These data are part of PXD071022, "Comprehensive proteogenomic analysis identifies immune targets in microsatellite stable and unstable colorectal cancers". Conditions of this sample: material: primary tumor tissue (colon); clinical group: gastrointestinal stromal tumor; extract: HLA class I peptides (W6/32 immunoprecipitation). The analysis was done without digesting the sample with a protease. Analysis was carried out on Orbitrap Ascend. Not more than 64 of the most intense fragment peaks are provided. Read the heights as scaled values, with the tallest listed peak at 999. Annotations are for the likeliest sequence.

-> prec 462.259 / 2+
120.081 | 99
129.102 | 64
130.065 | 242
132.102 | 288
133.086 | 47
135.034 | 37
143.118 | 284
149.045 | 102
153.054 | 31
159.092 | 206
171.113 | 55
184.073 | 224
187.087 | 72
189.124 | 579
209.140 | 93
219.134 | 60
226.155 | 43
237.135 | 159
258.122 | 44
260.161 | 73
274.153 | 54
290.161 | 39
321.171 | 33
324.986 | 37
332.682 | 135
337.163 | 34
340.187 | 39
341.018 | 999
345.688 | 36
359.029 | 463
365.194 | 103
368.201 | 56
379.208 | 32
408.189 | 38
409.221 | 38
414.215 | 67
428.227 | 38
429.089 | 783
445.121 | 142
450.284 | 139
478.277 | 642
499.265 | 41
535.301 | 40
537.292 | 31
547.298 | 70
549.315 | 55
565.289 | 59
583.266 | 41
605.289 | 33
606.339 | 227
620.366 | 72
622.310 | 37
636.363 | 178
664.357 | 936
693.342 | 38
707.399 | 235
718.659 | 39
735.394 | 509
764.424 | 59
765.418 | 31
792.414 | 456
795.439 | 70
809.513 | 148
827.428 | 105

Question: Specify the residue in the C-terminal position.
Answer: Leucine or isoleucine (L/I)

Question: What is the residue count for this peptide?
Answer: The peptide is 9 residues long.

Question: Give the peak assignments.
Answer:
132.102 y1
189.124 y2
260.161 y3
237.135 b2
365.194 b4
478.277 b5
664.357 b6
332.682 b6++
735.394 b7
368.201 b7++
792.414 b8
171.113 y2-H2O
428.227 y4-H2O
290.161 b3-H2O
209.140 a2
450.284 a5
636.363 a6
707.399 a7
764.424 a8
258.122 int. WA
159.092 imm(W)

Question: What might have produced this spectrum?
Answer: HVAGLWAGL
Estimated confidence: 0.99

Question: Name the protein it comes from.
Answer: EMILIN-1 (EMILIN1, Q9Y6C2), residues 754 to 762.

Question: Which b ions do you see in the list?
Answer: b2, b4, b5, b6, b7 and b8.